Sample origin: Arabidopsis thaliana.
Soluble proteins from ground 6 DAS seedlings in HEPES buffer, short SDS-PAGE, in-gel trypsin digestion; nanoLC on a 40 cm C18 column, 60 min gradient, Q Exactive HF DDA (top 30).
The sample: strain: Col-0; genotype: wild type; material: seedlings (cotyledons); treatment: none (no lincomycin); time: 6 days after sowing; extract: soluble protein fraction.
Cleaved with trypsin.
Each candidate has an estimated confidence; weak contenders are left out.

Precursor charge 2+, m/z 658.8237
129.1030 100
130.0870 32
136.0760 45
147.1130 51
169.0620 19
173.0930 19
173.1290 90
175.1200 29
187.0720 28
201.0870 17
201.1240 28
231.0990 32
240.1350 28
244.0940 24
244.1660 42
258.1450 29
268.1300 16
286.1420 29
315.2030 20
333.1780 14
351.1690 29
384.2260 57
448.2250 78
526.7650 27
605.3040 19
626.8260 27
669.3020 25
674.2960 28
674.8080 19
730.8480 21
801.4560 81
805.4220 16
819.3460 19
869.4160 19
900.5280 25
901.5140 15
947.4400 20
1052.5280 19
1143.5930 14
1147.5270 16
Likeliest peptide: SIGM[+15.9949]IDHVPGM[+15.9949]K
Estimated confidence: 90%
Close rivals: none close
Modified residues: oxidation on M4 and oxidation on M11
Theoretical neutral mass: 1315.6264 Da
Precursor error: +4.9 ppm
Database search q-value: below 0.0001
Protein's organism: Arabidopsis thaliana
Marked peaks:
129.1030 100 y1-H2O
130.0870 32 y1-NH3
136.0760 45 unassigned
147.1130 51 y1
169.0620 19 unassigned
173.0930 19 unassigned
173.1290 90 a2
175.1200 29 unassigned
187.0720 28 unassigned
201.0870 17 unassigned
201.1240 28 b2
231.0990 32 unassigned
240.1350 28 b3-H2O
244.0940 24 unassigned
244.1660 42 unassigned
258.1450 29 b3
268.1300 16 unassigned
286.1420 29 unassigned
315.2030 20 unassigned
333.1780 14 unassigned
351.1690 29 y3
384.2260 57 y4-CH4SO
448.2250 78 y4
526.7650 27 unassigned
605.3040 19 unassigned
626.8260 27 precursor-CH4SO^2+
669.3020 25 unassigned
674.2960 28 unassigned
674.8080 19 unassigned
730.8480 21 unassigned
801.4560 81 unassigned
805.4220 16 b8-CH4SO
819.3460 19 unassigned
869.4160 19 b8
900.5280 25 unassigned
901.5140 15 unassigned
947.4400 20 unassigned
1052.5280 19 unassigned
1143.5930 14 unassigned
1147.5270 16 unassigned